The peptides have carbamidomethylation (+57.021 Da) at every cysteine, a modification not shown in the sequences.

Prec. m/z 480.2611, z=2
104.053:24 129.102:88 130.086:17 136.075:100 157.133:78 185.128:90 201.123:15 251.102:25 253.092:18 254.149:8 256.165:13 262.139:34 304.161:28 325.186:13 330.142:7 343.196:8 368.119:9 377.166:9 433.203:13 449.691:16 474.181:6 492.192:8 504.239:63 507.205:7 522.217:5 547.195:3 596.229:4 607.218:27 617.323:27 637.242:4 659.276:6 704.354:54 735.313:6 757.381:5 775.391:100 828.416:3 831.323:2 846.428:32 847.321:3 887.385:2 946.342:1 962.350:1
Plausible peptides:
#1 LAASIAEER | 0.99
Calculated mass: 958.5084 Da
Precursor error: -0.7 ppm
Matched intensity: 55%
Cleavages seen: 7 of 8
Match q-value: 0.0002
Residues the ladder does not order: E8-R9
Fragment assignments:
157.133	a2
185.128	b2
201.123	int SI
256.165	b3
304.161	y2
325.186	b4-H2O
343.196	b4
433.203	y3
504.239	y4
617.323	y5
704.354	y6
757.381	y7-H2O
775.391	y7
828.416	y8-H2O
846.428	y8

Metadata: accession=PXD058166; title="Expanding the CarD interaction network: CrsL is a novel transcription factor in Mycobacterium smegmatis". Taxon: Mycolicibacterium smegmatis. Conditions of this sample: material: cells; genotype: wild type (untagged); time: stationary phase (24 h); medium: Middlebrook 7H9 with 0.2% glycerol and 0.05% Tween 80; extract: anti-FLAG immunoprecipitation eluate. Enzyme: trypsin. Instrument = Orbitrap Fusion Lumos; fragmentation = HCD.